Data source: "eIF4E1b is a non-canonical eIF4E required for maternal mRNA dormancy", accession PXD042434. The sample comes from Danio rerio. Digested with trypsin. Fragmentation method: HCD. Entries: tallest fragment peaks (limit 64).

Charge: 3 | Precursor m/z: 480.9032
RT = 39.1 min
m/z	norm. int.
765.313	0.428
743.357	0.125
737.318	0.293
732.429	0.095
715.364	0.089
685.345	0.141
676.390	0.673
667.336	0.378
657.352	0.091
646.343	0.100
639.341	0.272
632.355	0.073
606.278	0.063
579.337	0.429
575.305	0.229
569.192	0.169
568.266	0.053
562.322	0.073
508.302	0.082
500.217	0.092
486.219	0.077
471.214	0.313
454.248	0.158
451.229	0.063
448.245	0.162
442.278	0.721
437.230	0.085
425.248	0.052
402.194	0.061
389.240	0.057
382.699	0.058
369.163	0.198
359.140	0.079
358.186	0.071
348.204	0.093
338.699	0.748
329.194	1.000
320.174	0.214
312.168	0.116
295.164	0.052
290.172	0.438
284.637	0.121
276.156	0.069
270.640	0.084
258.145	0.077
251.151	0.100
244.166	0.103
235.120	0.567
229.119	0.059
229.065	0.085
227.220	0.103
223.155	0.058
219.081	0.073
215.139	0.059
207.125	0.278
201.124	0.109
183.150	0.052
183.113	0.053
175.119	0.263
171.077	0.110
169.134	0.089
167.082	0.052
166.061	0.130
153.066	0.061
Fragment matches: 329.194 -> y3 | 338.699 -> y6++ | 442.278 -> y4 | 676.390 -> y6 | 235.120 -> int(PH) | 290.172 -> y5++ | 579.337 -> y5 | 765.313 -> b6 | 667.336 -> b6-H3PO4 | 471.214 -> b4-H3PO4 | 737.318 -> a6 | 207.125 -> int(PH-CO) | 175.119 -> y1 | 569.192 -> b4 | 448.245 -> precursor-H3PO4+++ | 284.637 -> b5-H3PO4++ | 312.168 -> y3-NH3 | 251.151 -> int(HL) | 348.204 -> int(PHL) | 500.217 -> b8++ | 229.065 -> b2-NH3 | 451.229 -> b8-H3PO4++ | 402.194 -> b3 | 382.699 -> b7-H3PO4++ | 223.155 -> int(HL-CO) | 568.266 -> b5-H3PO4 | 425.248 -> y4-NH3
Suggested sequence: MNRS[+79.9663]PVPHLPGR
Confidence: very strong, 98%
Other contenders: none found
Modified residues: phosphorylation on S4
Theoretical neutral mass: 1439.6857 Da
Precursor mass error: +1.4 ppm
Cleavages seen: 7 of 11
Source protein: Eukaryotic translation initiation factor 4E transporter isoform X1 (eif4enif1, A0AC58JRD3)
Residues: 645-656
Observed mass: 1439.688 Da
Residues the ladder does not order: M1-R3, P5-V6, P10-G11